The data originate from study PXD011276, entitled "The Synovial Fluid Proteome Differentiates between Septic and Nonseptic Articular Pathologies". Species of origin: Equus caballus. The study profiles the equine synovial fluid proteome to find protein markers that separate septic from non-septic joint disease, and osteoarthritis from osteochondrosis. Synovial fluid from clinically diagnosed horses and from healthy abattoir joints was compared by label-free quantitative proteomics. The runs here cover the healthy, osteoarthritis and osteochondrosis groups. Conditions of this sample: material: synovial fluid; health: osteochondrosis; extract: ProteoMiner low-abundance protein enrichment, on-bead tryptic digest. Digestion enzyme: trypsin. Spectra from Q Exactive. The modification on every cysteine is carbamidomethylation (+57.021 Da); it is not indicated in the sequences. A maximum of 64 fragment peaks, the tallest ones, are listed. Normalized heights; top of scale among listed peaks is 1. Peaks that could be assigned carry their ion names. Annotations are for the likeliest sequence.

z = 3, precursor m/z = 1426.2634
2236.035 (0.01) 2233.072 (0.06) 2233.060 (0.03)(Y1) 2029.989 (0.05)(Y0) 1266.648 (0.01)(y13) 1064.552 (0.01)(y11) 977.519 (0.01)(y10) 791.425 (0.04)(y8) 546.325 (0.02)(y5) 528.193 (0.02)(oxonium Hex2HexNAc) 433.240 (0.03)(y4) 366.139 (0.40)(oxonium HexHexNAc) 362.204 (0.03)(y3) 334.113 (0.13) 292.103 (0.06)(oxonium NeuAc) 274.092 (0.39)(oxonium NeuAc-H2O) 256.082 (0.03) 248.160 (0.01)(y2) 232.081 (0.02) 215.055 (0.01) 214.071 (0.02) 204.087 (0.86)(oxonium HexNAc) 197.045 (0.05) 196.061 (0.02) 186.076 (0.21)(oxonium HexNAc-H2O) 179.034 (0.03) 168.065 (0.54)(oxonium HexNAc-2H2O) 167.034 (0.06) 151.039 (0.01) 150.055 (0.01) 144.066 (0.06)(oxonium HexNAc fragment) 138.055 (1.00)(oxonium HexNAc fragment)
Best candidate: VKDFN[Glycan:HexNAc5Hex4NeuAc2]CTTSSVSSALANTK with an M+1 precursor (very likely)
Modified residues: an N-glycan of composition HexNAc5Hex4NeuAc2 on N5
Intensity explained: 89%
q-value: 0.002
From protein: Histidine-rich glycoprotein (hrg, A0A915VF08)
Position in protein: 124-142
Protein's organism: Equus caballus
Order not shown by the fragments: V1-C6, S10-V11, S12-A14, T18-K19